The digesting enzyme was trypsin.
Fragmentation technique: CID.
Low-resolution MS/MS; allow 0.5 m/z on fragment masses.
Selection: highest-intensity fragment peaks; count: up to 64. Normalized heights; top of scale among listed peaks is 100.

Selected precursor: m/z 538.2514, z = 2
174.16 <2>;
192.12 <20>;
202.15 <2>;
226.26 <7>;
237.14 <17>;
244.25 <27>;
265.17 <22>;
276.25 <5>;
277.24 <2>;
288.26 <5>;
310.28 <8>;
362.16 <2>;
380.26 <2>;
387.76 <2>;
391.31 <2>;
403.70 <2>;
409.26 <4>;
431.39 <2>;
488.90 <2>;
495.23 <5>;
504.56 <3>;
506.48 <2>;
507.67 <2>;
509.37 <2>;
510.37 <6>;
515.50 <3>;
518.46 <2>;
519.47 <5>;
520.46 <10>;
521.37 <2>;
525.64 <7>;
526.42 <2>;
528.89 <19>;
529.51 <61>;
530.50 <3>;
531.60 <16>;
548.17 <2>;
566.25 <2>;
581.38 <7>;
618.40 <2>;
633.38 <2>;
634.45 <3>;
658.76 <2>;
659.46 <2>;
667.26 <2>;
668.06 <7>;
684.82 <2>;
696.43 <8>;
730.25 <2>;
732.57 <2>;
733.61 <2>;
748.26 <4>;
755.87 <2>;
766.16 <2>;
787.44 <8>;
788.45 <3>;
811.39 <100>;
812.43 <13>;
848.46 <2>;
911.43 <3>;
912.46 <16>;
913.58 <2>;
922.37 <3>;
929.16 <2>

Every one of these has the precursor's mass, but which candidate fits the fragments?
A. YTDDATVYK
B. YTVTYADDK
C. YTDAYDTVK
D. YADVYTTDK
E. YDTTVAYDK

A = YTDDATVYK. Count of matched b and y ions: 14 for A, 4 for B, 6 for C, 2 for D and 4 for E.

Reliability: almost certain
Ion assignments: a2 (237.14), b2 (265.17), y2 (310.28), b3-H2O (362.16), b3 (380.26), y3-H2O (391.31), y3 (409.26), b4 (495.23), y4 (510.37), precursor-H2O(2+) (529.51), b5 (566.25), y5 (581.38), b6 (667.26), y6 (696.43), b7-H2O (748.26), y7 (811.39), y7 13C (812.43), b8-H2O (911.43), y8 (912.46), y8 13C (913.58)